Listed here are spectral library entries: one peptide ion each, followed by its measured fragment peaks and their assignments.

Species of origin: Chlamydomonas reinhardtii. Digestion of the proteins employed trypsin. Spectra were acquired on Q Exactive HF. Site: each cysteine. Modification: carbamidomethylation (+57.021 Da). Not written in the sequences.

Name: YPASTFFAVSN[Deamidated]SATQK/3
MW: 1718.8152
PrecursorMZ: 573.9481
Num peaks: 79
105.034 2
110.071 1
120.081 17 immonium F
123.081 2
129.102 5 y(1)-H2O
130.086 2 y(1)-NH3
136.076 7 immonium Y
139.075 1
143.118 2
147.113 3 y(1)
149.060 3
159.092 2
169.098 2 internal PA
173.129 2
175.119 6
178.053 6
183.150 2
201.124 3
203.067 1 internal SN[Deamidated]
210.025 25
210.124 4
211.009 2
217.134 5
230.115 2 internal TQ
233.078 22
235.108 1
238.118 4
240.134 2
245.128 3
258.143 6 y(2)-NH3
261.124 2 b(2)
269.049 19
275.172 3 y(2)
283.142 1
287.060 14
295.145 7 internal FF
321.159 4
325.184 1
332.160 2 b(3)
339.167 2
365.166 46
370.174 4
373.687 2
376.217 11 y(3)
381.048 13
390.208 2
396.192 3 internal TFF
405.202 2
408.151 2
438.037 3
447.256 4 y(4)
476.252 3
502.231 13 b(5)-H2O
516.288 3
518.777 6
520.242 4 b(5)
529.264 3
534.290 35 y(5)
539.305 3
542.071 3
556.305 10
606.286 4
631.300 8 y(6)-H2O
634.353 17
639.313 4 a(6)
649.312 54 y(6)
667.311 29 b(6)
705.384 5
718.338 24 y(7)-H2O
727.373 5
736.349 100 y(7)
746.363 13
753.351 30
786.390 6
792.426 32
814.380 8 b(7)
835.421 18 y(8)
852.417 38
939.493 44
Confidence in the match: very high

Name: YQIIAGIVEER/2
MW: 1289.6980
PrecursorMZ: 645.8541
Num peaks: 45
101.072 1 immonium Q
120.081 1
123.081 2
129.102 1
136.076 5 immonium Y
175.119 3 y(1)
178.053 4
181.097 3
197.129 1
210.025 17
232.140 1
233.078 2
247.109 6
275.103 5 b(2)-NH3
292.130 15 b(2)
294.182 1
304.162 3 y(2)
345.225 1
396.249 10
403.159 10
405.213 4 b(3)
435.195 2
437.070 1
437.215 3
444.775 17
482.286 9
495.231 1
499.252 1
506.272 2
517.309 1
532.281 1 y(4)
544.332 1
595.369 13
609.312 2
628.319 5
694.437 4
702.381 12 y(6)
773.420 34 y(7)
791.489 54
818.429 2
864.443 4
871.496 3
886.501 40 y(8)
888.541 100
999.581 62 y(9)
Confidence in the match: very high

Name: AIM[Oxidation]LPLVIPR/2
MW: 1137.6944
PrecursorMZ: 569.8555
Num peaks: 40
120.081 2
123.081 5
129.103 2
136.076 2
157.134 3 a(2)
169.086 2
175.118 3 y(1)
178.054 2
185.130 5 b(2)
209.582 2
210.026 10
211.145 1 internal LP
225.119 1
226.993 1
227.177 1
233.132 5 internal IM[Oxidation]-CO
239.088 1
255.145 1 y(2)-NH3
261.125 2 internal IM[Oxidation]
263.131 2
272.172 3 y(2)
283.150 1
293.173 3
295.103 3
304.791 2
310.214 3 internal PLV
323.190 1
332.164 11 b(3)
342.200 2
353.193 3
354.133 2
385.257 2 y(3)
506.262 3
509.273 7
511.279 7
551.295 10
553.282 4
694.461 100 y(6)
807.546 29 y(7)
890.591 14
Confidence in the match: very high

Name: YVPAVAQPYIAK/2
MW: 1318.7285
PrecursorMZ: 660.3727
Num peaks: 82
101.072 1 immonium Q
102.056 1
110.072 3
120.081 4
123.081 3
129.102 11 y(1)-H2O
130.086 4 y(1)-NH3
136.076 15 immonium Y
141.102 6 internal PA-CO
147.113 6 y(1)
155.082 1
159.076 6
169.098 24 internal PA
171.113 3 internal AV
175.120 7
178.054 8
185.166 5
187.144 2
192.999 1
195.149 5
197.128 1 internal VP
201.124 2 y(2)-NH3
210.025 77
212.021 6
212.176 6
215.140 2
217.083 2
218.150 13 y(2)
226.119 2 internal QP
229.137 10
233.129 3 internal PY-CO
235.144 22 a(2)
240.134 4
242.150 6 internal AVA
255.145 2
258.145 14
261.124 7 internal PY
268.166 11 internal VPA
295.067 33
297.059 4
299.172 3 internal VAQ
302.193 2
311.206 3
318.145 4
321.129 4
329.180 4
331.236 6 y(3)
339.202 9 internal PAVA
341.194 30
350.198 4
370.210 4 internal AVAQ
374.208 8 internal PYI
381.187 4
392.230 5
402.274 5
412.877 3
429.211 3
442.160 4
460.216 5 internal AQPY
467.260 7 internal PAVAQ
519.262 5
529.304 9 y(10) 2+
573.300 7
575.314 10
584.242 6
591.351 100 y(5)
600.879 7
601.339 7 b(6)
605.836 58
606.827 29
621.249 8
623.840 34
630.321 8
642.362 28
673.391 18
702.388 51 y(6)-NH3
742.389 9
790.445 86 y(7)
889.508 70 y(8)
918.466 23
960.552 44 y(9)
1057.603 49 y(10)
Confidence in the match: very high

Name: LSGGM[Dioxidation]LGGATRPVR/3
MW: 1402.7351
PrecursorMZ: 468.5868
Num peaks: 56
110.072 1
120.081 1
129.103 1
136.076 2
173.129 3 a(2)
175.119 5 y(1)
178.053 3
201.124 3 b(2)
202.082 1 internal SGG
210.026 6
240.136 1 b(3)-H2O
249.127 1
278.081 6 internal GGM[Dioxidation]
304.163 1
337.119 1
338.182 1
365.114 4 internal SGGM[Dioxidation]
371.240 6 y(3)
375.200 3
407.239 8 y(8) 2+
411.215 2
433.208 2
446.225 2
451.251 1
457.218 1
463.782 8 y(9) 2+
470.281 3
474.737 4
503.251 2
545.302 7 y(10) 2+
566.295 3
567.787 7
570.268 3
573.809 14 y(11) 2+
581.296 5
602.318 70 y(12) 2+
607.308 2
611.361 3 y(5)-NH3
630.834 1
636.826 8 y(13)-H2O 2+
645.833 100 y(13) 2+
650.828 4
652.330 7
657.372 2
682.394 4 y(6)-NH3
708.369 14
724.378 5
739.425 7 y(7)-NH3
753.415 9
754.371 4
796.445 36 y(8)-NH3
813.468 4 y(8)
833.404 3
837.417 4
909.531 10 y(9)-NH3
1088.546 8
Confidence in the match: high